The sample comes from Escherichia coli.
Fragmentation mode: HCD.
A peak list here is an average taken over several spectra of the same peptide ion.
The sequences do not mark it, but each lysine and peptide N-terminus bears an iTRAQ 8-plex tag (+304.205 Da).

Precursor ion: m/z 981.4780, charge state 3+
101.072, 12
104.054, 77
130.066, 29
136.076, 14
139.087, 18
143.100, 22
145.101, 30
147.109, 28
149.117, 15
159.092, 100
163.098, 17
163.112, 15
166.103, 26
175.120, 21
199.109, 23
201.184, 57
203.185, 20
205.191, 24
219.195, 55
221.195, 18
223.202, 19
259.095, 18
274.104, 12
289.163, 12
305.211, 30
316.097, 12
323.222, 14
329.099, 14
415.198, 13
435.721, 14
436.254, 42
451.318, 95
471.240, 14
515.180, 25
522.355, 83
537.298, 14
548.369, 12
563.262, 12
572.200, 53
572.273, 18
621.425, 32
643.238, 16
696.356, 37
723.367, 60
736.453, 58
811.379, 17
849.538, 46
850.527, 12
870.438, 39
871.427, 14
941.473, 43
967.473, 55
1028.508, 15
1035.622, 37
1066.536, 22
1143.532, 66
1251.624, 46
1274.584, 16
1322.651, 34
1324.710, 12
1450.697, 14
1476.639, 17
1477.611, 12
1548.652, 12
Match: MTGEFASDMSDAAGTMWLDVAK, probability 99%
Chemical formula: C113[13C]14H200N30[15N]2O41S3 | Calculated monoisotopic mass: 2941.4121 Da | Share of listed intensity explained: 50% | Backbone bonds with an ion: 16 of 21 | Species: Escherichia coli | Residues the ladder does not order: G3-E4, S10-D11, G14-M16
Peak assignments: W immonium 159.092, y1 451.318, y2 522.355, M immonium 104.054, b8 1143.532, b4 723.367, y4 736.453, y5 849.538, b6 941.473, b1 436.254, b5 870.438, y6 1035.622, y3 621.425, intact tag 305.211, b11 1476.639, b9 1274.584, b7 1028.508, b2 537.298, b5 isotope 871.427, internal-WLD 415.198, y9 1324.710, internal-ASD 274.104, y5 isotope 850.527